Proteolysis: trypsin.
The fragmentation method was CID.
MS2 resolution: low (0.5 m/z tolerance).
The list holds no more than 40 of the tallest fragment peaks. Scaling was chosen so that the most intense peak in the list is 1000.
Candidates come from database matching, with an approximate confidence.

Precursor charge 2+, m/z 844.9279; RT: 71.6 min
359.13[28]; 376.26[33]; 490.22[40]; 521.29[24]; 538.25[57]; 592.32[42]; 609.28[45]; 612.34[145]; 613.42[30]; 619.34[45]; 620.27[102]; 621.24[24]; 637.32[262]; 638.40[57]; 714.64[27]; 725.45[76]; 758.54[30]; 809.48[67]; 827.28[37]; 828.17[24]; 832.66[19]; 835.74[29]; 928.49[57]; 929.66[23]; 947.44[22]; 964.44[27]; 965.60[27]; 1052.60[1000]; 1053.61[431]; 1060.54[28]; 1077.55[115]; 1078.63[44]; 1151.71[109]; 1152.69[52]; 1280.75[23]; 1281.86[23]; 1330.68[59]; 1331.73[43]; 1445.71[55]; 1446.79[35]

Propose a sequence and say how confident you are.
FNFEVPTELPGVDPK
Match confidence: 99%
Other candidates: n/a

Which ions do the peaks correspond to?
ion	m/z
y3+	359.13
y6+	612.34
y7+	725.45
y10+	1052.60
y11+	1151.71
y12+	1280.75
y13++	714.64
b4+	538.25
b5+	637.32
b8+	964.44
b9+	1077.55
b12+	1330.68
b13+	1445.71
b4-NH3+	521.29
b5-H2O+	619.34
b5-NH3+	620.27
b8-NH3+	947.44
b9-NH3+	1060.54
a5+	609.28
y6+ iso1	613.42
b5-NH3+ iso1	621.24
b5+ iso1	638.40
y10+ iso1	1053.61
b9+ iso1	1078.63
y11+ iso1	1152.69
b12+ iso1	1331.73
b13+ iso1	1446.79

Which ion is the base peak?
m/z 1052.60 is assigned as y10+, that is, the last 10 residues (PTELPGVDPK), charge 1+.

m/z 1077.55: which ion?
The signal at m/z 1077.55 is annotated b9+: the first 9 residues (FNFEVPTEL), charge 1+.

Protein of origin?
Phosphoenolpyruvate carboxykinase (ATP) (pckA, A0A1M6AEM9, Butyrivibrio fibrisolvens), residues 475 to 489.

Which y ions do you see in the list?
y3, y6, y7, y10, y11, y12 and y13.